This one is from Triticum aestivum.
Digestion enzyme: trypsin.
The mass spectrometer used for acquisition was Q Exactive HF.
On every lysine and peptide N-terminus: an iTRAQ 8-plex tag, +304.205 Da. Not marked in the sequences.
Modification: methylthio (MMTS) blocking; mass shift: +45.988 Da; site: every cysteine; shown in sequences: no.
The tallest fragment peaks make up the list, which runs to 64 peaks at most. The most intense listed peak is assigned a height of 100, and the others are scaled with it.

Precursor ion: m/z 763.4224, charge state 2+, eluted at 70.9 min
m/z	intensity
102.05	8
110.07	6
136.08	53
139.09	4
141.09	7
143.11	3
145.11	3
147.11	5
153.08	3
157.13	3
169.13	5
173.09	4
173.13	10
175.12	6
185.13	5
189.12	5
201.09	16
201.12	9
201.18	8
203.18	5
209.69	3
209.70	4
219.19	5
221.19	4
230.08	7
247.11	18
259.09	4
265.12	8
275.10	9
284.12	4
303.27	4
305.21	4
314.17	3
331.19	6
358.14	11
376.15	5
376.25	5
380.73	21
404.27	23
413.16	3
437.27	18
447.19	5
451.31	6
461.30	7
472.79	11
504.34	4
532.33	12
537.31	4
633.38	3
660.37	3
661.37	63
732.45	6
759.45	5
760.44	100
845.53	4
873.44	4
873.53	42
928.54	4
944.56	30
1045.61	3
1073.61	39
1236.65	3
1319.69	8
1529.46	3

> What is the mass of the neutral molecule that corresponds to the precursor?
Mass (neutral) 1524.830 Da, computed as (m/z − 1.00728) × 2.

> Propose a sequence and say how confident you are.
VGAEVIAEYTVA
Conf.: 99%

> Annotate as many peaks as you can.
| m/z | ion |
|---|---|
| 102.05 | imm(E) |
| 136.08 | imm(Y) |
| 157.13 | internal IA-CO |
| 173.09 | internal AE-CO |
| 173.13 | internal TV-CO |
| 185.13 | internal IA |
| 189.12 | y(2) |
| 201.09 | internal AE |
| 201.12 | internal TV |
| 247.11 | internal YT-H2O |
| 265.12 | internal YT |
| 305.21 | whole tag |
| 404.27 | b(1) |
| 461.30 | b(2) |
| 504.34 | a(3) |
| 532.33 | b(3) |
| 633.38 | a(4) |
| 661.37 | b(4) |
| 732.45 | a(5) |
| 760.44 | b(5) |
| 845.53 | a(6) |
| 873.53 | b(6) |
| 944.56 | b(7) |
| 1045.61 | a(8) |
| 1073.61 | b(8) |
| 1319.69 | b(10)-H2O |